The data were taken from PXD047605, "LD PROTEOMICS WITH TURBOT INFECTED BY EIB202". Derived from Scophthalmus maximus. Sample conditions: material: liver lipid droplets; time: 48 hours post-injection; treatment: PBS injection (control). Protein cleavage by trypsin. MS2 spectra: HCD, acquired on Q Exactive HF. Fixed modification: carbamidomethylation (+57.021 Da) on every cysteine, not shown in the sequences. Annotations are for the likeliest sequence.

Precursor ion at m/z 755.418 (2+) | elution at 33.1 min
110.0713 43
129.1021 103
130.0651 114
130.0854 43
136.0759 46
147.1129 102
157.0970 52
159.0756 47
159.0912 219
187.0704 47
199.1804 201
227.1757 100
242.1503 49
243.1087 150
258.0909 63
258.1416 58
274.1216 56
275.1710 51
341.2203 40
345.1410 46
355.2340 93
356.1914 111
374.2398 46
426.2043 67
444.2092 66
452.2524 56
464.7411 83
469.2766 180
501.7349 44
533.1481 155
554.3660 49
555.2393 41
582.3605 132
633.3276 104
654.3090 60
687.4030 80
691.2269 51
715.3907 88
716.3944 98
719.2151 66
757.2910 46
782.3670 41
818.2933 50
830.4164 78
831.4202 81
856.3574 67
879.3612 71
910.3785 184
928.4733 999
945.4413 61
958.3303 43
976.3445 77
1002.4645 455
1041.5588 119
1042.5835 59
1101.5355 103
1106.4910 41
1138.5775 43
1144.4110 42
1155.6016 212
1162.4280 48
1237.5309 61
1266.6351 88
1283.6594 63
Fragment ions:
| m/z | ion |
|---|---|
| 129.1021 | y1-H2O |
| 130.0854 | y1-NH3 |
| 147.1129 | y1 |
| 199.1804 | a2 |
| 227.1757 | b2 |
| 242.1503 | IQ internal |
| 243.1087 | QN internal |
| 258.1416 | y2-NH3 |
| 275.1710 | y2 |
| 341.2203 | LVQ internal |
| 355.2340 | b3 |
| 356.1914 | IQN internal |
| 374.2398 | y3 |
| 452.2524 | b4-NH3 |
| 464.7411 | y8^2+ |
| 469.2766 | b4 |
| 554.3660 | a5 |
| 555.2393 | PDNDL internal |
| 582.3605 | b5 |
| 633.3276 | y11-H2O^2+ |
| 654.3090 | PDNDLV internal |
| 716.3944 | y6 |
| 831.4202 | y7 |
| 928.4733 | y8 |
| 1041.5588 | y9 |
| 1138.5775 | y10-NH3 |
| 1155.6016 | y10 |
| 1266.6351 | y11-NH3 |
| 1283.6594 | y11 |
Putative IDs:
1. IIQNLPDNDLVQK 99%
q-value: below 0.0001
Probably mixed in: VGTGEPCCDWVGDDGAGHFVK, 3+, precursor 754.99. Ions: b2 157.0970, b5 444.2092, y7 715.3907, y8 830.4164, y9 945.4413, b9 976.3445, y10 1002.4645, y11 1101.5355, b10 1162.4280